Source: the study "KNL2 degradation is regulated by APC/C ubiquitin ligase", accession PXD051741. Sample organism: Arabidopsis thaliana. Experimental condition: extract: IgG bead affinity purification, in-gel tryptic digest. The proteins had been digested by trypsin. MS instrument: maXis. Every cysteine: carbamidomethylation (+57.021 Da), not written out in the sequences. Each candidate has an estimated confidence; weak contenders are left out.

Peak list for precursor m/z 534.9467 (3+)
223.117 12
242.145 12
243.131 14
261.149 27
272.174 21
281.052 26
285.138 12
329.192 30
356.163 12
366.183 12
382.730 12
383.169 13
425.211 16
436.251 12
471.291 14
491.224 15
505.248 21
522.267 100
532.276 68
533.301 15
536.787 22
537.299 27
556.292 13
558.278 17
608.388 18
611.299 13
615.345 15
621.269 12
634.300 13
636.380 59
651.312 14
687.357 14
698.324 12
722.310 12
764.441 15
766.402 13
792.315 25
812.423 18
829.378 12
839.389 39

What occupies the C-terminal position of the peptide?
R (arginine).

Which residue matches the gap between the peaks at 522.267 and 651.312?
The match is glutamate (E): gap 129.045, residue mass 129.043.

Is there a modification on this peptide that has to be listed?
No modifications to list.

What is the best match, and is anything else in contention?
ATRPPLQSTEPYSR (99%)

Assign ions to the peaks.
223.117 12 unassigned
242.145 12 unassigned
243.131 14 unassigned
261.149 27 unassigned
272.174 21 unassigned
281.052 26 unassigned
285.138 12 unassigned
329.192 30 b3+
356.163 12 unassigned
366.183 12 unassigned
382.730 12 b7++
383.169 13 unassigned
425.211 16 y3+
436.251 12 unassigned
471.291 14 unassigned
491.224 15 unassigned
505.248 21 y4-NH3+
522.267 100 y4+
532.276 68 b10-H2O++
533.301 15 unassigned
536.787 22 unassigned
537.299 27 unassigned
556.292 13 unassigned
558.278 17 unassigned
608.388 18 a6+
611.299 13 unassigned
615.345 15 unassigned
621.269 12 unassigned
634.300 13 unassigned
636.380 59 b6+
651.312 14 y5+
687.357 14 unassigned
698.324 12 unassigned
722.310 12 unassigned
764.441 15 b7+
766.402 13 y13++
792.315 25 unassigned
812.423 18 unassigned
829.378 12 unassigned
839.389 39 y7+

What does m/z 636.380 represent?
The ion observed at m/z 636.380 is b6+. It represents the first 6 residues (ATRPPL), charge 1+.

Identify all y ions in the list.
y3, y4, y5, y7 and y13.

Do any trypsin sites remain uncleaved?
No missed sites.